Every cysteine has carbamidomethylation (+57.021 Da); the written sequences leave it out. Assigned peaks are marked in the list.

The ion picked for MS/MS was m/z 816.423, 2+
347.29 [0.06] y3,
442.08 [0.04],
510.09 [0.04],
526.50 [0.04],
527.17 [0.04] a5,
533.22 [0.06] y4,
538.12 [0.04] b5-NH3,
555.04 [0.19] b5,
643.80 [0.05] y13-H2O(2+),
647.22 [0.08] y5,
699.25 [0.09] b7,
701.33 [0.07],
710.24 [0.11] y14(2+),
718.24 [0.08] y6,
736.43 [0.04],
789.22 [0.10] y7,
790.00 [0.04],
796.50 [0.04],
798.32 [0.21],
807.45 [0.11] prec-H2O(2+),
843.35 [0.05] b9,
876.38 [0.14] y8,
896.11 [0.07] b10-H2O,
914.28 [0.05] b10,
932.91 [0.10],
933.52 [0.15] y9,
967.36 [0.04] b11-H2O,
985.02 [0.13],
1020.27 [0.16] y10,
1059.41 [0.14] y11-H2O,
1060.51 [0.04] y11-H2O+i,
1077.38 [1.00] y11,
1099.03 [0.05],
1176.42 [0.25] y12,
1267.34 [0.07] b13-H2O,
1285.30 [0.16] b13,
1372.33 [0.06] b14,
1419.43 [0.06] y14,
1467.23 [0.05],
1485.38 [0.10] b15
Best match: VIDQVGSGSAANWSLK
How sure: 0.99
Elemental formula: C71H114N20O24; Intensity explained: 81%; Cleavages seen: 13 of 15; From protein: 3-hydroxyisobutyrate dehydrogenase (C8U37_10194, A0A2T5IR08); Protein positions: 202-217; Precursor neutral mass: 1630.831 Da

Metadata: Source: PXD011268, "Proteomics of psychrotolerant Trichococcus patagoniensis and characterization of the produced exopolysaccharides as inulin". Sample from Trichococcus patagoniensis. Recorded for this sample: strain: DSM 18806T; material: cells; treatment: growth at 30 °C; extract: French press lysate, in-gel tryptic digest; fraction: gel slice c. Protease used: trypsin. Acquisition: CID on LTQ Orbitrap. Expect fragment mass errors of up to 0.5 m/z.